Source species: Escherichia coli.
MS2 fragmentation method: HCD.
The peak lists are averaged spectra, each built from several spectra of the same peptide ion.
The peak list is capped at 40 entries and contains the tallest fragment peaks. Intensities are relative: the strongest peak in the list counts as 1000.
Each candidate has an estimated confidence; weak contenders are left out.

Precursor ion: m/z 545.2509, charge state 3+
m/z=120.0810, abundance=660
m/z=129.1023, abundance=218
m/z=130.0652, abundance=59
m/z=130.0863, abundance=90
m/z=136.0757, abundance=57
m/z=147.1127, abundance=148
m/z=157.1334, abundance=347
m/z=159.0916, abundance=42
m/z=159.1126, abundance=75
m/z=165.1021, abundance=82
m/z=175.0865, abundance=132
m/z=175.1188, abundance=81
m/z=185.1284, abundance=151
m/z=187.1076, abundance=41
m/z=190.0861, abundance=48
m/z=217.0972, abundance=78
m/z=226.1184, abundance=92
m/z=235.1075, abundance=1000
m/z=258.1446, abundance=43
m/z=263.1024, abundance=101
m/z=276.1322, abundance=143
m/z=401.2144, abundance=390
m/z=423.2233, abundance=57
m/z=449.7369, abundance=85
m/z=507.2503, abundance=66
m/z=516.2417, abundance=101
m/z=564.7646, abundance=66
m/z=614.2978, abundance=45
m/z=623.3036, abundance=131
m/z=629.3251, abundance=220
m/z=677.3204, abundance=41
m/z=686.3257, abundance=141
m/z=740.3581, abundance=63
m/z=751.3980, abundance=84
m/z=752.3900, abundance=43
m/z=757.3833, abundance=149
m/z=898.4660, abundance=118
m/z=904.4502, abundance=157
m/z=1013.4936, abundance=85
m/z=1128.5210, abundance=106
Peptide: DFGSVDN(deam)FKAEFEK
ID confidence: near certain, 99%
Molecular formula: C74H104N16O26
Intensity explained: 59%
Backbone bonds with an ion: 9 of 13
Protein match: Superoxide dismutase [Mn] (sodA, P00448)
Location: 106-119
Species: Escherichia coli
Peaks accounted for:
m/z 120.08: Imm-F
m/z 129.10: y1-H2O
m/z 130.09: y1-NH3
m/z 147.11: y1
m/z 159.11: int(SV-CO)
m/z 187.11: int(SV)
m/z 235.11: a2
m/z 258.14: y2-H2O
m/z 263.10: b2
m/z 423.22: y3
m/z 449.74: y7(2+)
m/z 507.25: y8(2+)
m/z 564.76: y9(2+)
m/z 614.30: y10(2+)
m/z 623.30: y5
m/z 677.32: y12-H2O(2+)
m/z 686.33: y12(2+)
m/z 751.40: y6
m/z 752.39: y6 13C
m/z 898.47: y7
m/z 1013.49: y8
m/z 1128.52: y9